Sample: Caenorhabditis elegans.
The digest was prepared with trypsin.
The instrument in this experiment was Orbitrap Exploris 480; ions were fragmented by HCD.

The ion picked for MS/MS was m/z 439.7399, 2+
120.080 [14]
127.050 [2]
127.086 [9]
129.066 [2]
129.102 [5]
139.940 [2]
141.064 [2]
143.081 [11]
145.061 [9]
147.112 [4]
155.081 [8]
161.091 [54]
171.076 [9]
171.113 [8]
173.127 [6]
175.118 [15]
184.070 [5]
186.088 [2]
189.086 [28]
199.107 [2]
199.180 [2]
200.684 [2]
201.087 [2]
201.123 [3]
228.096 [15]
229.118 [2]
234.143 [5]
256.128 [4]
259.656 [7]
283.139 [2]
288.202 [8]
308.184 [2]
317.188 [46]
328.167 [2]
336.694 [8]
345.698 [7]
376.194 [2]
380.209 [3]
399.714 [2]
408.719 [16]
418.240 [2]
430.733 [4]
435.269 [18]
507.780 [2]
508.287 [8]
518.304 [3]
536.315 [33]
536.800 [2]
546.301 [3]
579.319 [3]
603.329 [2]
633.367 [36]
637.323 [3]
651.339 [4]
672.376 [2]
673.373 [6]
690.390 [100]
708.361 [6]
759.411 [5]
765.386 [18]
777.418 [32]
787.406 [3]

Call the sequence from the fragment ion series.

The uncharged mass of the precursor at m/z 439.7399 (2+) is 877.465 Da.

y series read C-terminus first; origin at water plus a proton (19.018):
y1 175.118: +156.100 = R
y2 288.202: +113.084 = L/I
y3 435.269: +147.067 = F
y4 536.315: +101.046 = T
y5 633.367: +97.052 = P
y6 690.390: +57.023 = G
y7 777.418: +87.028 = S
How far from the last y ion to MH+? 101.05 = T

For the matched peptide, TSGPTFLR, the calculated mass is 877.466 Da. The mass differences alone cannot distinguish L from I.

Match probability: 99%
Peak labels: F immonium at 120.080 | int SG-H2O at 127.050 | int GP-CO at 127.086 | int SG at 145.061 | int GP at 155.081 | a2 at 161.091 | b2-H2O at 171.076 | int PT-CO at 171.113 | y1 at 175.118 | b2 at 189.086 | int PT at 199.107 | b3-H2O at 228.096 | int GPT at 256.128 | y4-H2O++ at 259.656 | y2 at 288.202 | y5-H2O++ at 308.184 | y5++ at 317.188 | y6-H2O++ at 336.694 | y6++ at 345.698 | y7-H2O++ at 380.209 | y3-NH3 at 418.240 | p-H2O++ at 430.733 | y3 at 435.269 | y4-H2O at 518.304 | y4 at 536.315 | y5 at 633.367 | y6-H2O at 672.376 | y6 at 690.390 | y7-H2O at 759.411 | y7 at 777.418